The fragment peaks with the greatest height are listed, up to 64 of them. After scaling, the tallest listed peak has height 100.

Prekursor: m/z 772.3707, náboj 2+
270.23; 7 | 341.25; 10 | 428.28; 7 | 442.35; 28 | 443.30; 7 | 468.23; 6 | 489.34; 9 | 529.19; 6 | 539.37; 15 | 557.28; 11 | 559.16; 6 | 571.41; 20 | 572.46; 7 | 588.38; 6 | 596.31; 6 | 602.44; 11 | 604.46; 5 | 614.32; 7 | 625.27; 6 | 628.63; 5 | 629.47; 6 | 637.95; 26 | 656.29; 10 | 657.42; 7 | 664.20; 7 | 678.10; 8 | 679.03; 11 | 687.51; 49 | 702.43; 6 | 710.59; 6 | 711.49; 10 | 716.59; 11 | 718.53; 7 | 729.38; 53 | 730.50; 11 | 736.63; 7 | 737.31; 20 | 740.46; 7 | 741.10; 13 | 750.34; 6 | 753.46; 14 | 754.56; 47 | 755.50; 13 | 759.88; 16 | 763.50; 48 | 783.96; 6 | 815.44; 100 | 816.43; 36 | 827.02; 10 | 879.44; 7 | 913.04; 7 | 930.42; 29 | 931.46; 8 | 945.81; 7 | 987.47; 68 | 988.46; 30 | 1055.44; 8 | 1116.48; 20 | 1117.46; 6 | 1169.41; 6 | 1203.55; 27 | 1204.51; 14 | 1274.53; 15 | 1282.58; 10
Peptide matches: {"AVVASEGDPNDNLSR": "99%"}
Molecular formula: C62H102N20O26
Precursor mass error: -0.4 ppm
Share of listed intensity explained: 67%
Bond coverage: 13 of 14
Protein: MYND-type domain-containing protein (CGI_10014058, K1PK64)
Position in protein: 335-349
Protein's organism: Magallana gigas
Measured neutral mass: 1542.727 Da
Order not fixed by the main ion series: S14-R15
Labelled peaks:
270.23; 7 [b3] | 341.25; 10 [b4] | 428.28; 7 [b5] | 442.35; 28 [unassigned] | 443.30; 7 [unassigned] | 468.23; 6 [unassigned] | 489.34; 9 [y4] | 529.19; 6 [unassigned] | 539.37; 15 [b6-H2O] | 557.28; 11 [b6] | 559.16; 6 [unassigned] | 571.41; 20 [unassigned] | 572.46; 7 [unassigned] | 588.38; 6 [unassigned] | 596.31; 6 [b7-H2O] | 602.44; 11 [y11++] | 604.46; 5 [y5] | 614.32; 7 [b7] | 625.27; 6 [unassigned] | 628.63; 5 [unassigned] | 629.47; 6 [unassigned] | 637.95; 26 [y12++] | 656.29; 10 [unassigned] | 657.42; 7 [unassigned] | 664.20; 7 [unassigned] | 678.10; 8 [unassigned] | 679.03; 11 [unassigned] | 687.51; 49 [y13++] | 702.43; 6 [unassigned] | 710.59; 6 [unassigned] | 711.49; 10 [unassigned] | 716.59; 11 [unassigned] | 718.53; 7 [y6] | 729.38; 53 [b8] | 730.50; 11 [b8 13C] | 736.63; 7 [unassigned] | 737.31; 20 [y14++] | 740.46; 7 [unassigned] | 741.10; 13 [unassigned] | 750.34; 6 [unassigned] | 753.46; 14 [unassigned] | 754.56; 47 [unassigned] | 755.50; 13 [unassigned] | 759.88; 16 [unassigned] | 763.50; 48 [prec-H2O++] | 783.96; 6 [unassigned] | 815.44; 100 [y7] | 816.43; 36 [y7 13C] | 827.02; 10 [unassigned] | 879.44; 7 [unassigned] | 913.04; 7 [unassigned] | 930.42; 29 [y8] | 931.46; 8 [y8 13C] | 945.81; 7 [unassigned] | 987.47; 68 [y9] | 988.46; 30 [y9 13C] | 1055.44; 8 [b11] | 1116.48; 20 [y10] | 1117.46; 6 [y10 13C] | 1169.41; 6 [b12] | 1203.55; 27 [y11] | 1204.51; 14 [y11 13C] | 1274.53; 15 [y12] | 1282.58; 10 [b13]

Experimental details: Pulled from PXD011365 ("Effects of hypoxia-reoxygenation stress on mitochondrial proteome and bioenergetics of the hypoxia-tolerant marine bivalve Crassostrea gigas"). Sample species: Magallana gigas. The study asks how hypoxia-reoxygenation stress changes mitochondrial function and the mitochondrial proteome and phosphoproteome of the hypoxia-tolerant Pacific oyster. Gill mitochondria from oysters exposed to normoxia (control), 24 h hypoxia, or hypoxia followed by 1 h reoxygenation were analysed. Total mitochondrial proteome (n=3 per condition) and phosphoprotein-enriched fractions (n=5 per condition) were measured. Sample details: material: gill mitochondria; extract: phosphoprotein-enriched mitochondrial proteins. The proteins had been digested by trypsin. The fragment scans are low resolution (about ±0.5 m/z).